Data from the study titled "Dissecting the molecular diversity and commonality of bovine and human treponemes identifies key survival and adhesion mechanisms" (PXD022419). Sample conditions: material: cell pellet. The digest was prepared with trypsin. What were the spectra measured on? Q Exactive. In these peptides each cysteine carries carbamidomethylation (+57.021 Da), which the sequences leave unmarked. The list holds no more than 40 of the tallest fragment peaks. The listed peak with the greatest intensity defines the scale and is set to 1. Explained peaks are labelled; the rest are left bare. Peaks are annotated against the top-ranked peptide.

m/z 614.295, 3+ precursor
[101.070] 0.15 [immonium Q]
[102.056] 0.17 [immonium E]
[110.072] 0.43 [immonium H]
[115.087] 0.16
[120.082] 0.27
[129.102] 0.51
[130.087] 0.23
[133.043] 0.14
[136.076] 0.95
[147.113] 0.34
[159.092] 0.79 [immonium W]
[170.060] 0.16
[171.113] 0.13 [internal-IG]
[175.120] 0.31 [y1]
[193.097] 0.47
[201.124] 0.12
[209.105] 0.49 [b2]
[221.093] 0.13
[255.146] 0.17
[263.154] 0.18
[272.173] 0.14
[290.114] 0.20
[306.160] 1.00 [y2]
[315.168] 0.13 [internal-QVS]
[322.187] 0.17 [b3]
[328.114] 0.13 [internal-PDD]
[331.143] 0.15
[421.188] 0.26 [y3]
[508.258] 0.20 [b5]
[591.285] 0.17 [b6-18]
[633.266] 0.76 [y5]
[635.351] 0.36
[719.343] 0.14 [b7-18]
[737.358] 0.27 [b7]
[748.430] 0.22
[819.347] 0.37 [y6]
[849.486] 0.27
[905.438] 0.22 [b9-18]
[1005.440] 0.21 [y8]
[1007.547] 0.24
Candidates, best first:
#1 AHIGETQVSVWPDDMR, probability 99%
Modifications: none; Elemental formula: C79H121N23O26S; Matched intensity: 55%; Bond coverage: 10 of 15; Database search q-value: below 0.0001; Measured neutral mass: 1839.863 Da; Order taken from the database: A1-H2, G4-E5, T6-Q7, S9-V10, P12-D13